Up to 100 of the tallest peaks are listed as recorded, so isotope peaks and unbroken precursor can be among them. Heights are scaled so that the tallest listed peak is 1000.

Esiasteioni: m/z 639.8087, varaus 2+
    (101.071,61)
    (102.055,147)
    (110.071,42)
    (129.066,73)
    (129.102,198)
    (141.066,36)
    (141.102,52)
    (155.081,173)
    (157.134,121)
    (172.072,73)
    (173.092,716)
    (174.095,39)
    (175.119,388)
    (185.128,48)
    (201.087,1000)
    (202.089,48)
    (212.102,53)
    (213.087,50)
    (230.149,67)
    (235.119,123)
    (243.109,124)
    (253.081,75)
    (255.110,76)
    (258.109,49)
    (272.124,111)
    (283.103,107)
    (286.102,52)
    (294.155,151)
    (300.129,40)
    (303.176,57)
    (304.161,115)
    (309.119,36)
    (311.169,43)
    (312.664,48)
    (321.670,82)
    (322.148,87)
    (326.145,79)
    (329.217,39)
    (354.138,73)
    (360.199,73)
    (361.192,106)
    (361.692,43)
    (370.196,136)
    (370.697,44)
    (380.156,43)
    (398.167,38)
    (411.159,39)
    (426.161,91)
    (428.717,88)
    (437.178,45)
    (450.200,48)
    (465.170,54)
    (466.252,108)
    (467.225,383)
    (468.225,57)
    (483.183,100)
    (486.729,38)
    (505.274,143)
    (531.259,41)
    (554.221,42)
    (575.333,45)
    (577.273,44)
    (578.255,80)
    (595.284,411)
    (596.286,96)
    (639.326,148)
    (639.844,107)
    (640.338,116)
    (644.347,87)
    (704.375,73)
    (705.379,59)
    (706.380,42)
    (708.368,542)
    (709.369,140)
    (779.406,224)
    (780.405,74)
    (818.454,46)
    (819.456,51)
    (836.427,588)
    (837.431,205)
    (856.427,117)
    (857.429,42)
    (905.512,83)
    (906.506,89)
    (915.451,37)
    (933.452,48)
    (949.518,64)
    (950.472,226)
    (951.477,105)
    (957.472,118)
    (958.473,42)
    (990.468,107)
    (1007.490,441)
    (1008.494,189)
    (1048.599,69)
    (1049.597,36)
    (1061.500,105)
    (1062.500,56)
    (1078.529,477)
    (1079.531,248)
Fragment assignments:
175.119,y1 +R
304.161,y2 +E
467.225,y3 +Y
595.284,y4 +Q
708.368,y5 +L
779.406,y6 +A
836.427,y7 +G
950.472,y8 +N
1007.490,y9 +G
1078.529,y10 +A
201.087,b2 +AE
272.124,b3 +A
450.200,y3-NH3
577.273,y4-H2O
578.255,y4-NH3
933.452,y8-NH3
990.468,y9-NH3
1061.500,y10-NH3
531.259,y10-NH3²⁺
426.161,b5-NH3
483.183,b6-NH3
554.221,b7-NH3
173.092,a2
129.066,AG internal
157.134,AL-CO internal
172.072,GN internal
185.128,AL internal
243.109,AGN internal
258.109,EAG internal
300.129,AGNG internal
101.071,Q immonium
102.055,E immonium
174.095,a2 isotope
202.089,b2 isotope
468.225,y3 isotope
596.286,y4 isotope
709.369,y5 isotope
780.405,y6 isotope
837.431,y7 isotope
951.477,y8 isotope
1008.494,y9 isotope
1062.500,y10-NH3 isotope
1079.531,y10 isotope
Possible peptides:
* AEAGNGALQYER [99%]
Chemical formula: C53H83N17O20
Share of listed intensity explained: 66%
Bond coverage: 10 of 11
From protein: Broad-specificity linear acyl-CoA dehydrogenase FadE5 (FRAAL0066, Q0RUJ1)
Position in protein: 532-543
Neutral mass: 1277.603 Da
Stretches of unproven order: A1-E2

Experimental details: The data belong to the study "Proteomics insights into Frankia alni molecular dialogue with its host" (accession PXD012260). The sample comes from Frankia alni ACN14a. Experimental condition: strain: ACN14a. Protein digestion was performed with trypsin. Measured on Q Exactive.